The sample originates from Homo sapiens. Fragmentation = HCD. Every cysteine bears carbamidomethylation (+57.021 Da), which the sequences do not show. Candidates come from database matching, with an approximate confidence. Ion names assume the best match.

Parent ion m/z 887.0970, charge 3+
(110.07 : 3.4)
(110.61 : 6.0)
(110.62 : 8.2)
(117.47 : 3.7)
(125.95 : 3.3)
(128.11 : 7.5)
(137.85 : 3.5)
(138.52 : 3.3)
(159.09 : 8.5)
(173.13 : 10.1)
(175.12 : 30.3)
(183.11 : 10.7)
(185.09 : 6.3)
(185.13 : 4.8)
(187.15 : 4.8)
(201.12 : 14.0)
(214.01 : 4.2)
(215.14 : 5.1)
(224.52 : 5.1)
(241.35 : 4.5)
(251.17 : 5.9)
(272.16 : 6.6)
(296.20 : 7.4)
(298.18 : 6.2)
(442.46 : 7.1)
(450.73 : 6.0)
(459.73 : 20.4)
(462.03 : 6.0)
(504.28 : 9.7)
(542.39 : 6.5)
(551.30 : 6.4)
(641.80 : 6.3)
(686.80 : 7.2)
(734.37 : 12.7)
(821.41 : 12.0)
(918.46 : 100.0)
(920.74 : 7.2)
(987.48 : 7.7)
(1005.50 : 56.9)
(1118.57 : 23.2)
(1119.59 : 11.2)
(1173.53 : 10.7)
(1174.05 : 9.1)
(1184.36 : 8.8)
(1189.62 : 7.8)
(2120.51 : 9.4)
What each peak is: 110.07 [immonium H], 173.13 [a2], 175.12 [y1], 183.11 [b2-18], 185.09 [int SP], 185.13 [int AL], 187.15 [int TL-28], 201.12 [b2], 215.14 [int TL], 272.16 [int ALS], 296.20 [b3-18], 298.18 [int LSP], 450.73 [y8-18^2+], 459.73 [y8^2+], 504.28 [y4], 641.80 [b12^2+], 734.37 [y6], 821.41 [y7], 918.46 [y8], 987.48 [y9-18], 1005.50 [y9], 1118.57 [y10], 1173.53 [y22^2+], 1189.62 [y11]
Sequence: VTLTESQAEN(+0.98)HASTALSPSTETLDR
Confidence: uncertain
Other contenders: VTLTESQ(+0.98)AENHASTALSPSTETLDR [outside chance]
The site of the modification is ambiguous.
Taxon: Homo sapiens; Precursor neutral mass: 2658.269 Da